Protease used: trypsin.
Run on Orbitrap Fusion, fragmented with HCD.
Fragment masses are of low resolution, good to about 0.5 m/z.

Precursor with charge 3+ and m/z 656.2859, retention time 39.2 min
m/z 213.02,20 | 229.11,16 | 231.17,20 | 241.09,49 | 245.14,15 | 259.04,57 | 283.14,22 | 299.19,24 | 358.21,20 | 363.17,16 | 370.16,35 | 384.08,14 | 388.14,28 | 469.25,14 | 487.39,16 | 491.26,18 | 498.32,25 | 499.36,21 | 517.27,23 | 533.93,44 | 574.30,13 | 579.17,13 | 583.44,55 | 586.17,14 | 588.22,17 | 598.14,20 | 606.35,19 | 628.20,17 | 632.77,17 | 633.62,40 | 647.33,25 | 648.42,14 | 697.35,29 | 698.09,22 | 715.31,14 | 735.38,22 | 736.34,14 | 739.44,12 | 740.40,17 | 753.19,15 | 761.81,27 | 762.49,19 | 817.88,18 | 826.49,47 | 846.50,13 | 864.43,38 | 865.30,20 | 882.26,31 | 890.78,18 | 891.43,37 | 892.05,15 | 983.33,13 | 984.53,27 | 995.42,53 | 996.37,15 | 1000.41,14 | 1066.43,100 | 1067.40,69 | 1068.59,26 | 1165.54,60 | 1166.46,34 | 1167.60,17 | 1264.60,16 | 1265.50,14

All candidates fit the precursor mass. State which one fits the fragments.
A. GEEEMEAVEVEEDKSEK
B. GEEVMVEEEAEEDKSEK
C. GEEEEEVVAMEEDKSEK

(C)

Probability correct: 99%
Interpreted peaks:
| m/z | ion |
|---|---|
| 363.17 | y(3) |
| 491.26 | y(4) |
| 498.32 | y(8)++ |
| 533.93 | y(9)++ |
| 574.30 | b(5) or y(10)-H2O++ |
| 583.44 | y(10)++ |
| 606.35 | y(5) |
| 632.77 | y(11)++ |
| 697.35 | y(12)++ |
| 735.38 | y(6) |
| 761.81 | y(13)++ |
| 826.49 | y(14)++ |
| 846.50 | b(15)++ |
| 864.43 | y(7) |
| 865.30 | y(7) M+1 |
| 890.78 | y(15)++ |
| 995.42 | y(8) |
| 996.37 | y(8) M+1 |
| 1066.43 | y(9) |
| 1067.40 | y(9) M+1 |
| 1165.54 | y(10) |
| 1166.46 | y(10) M+1 |
| 1264.60 | y(11) |
| 1265.50 | y(11) M+1 |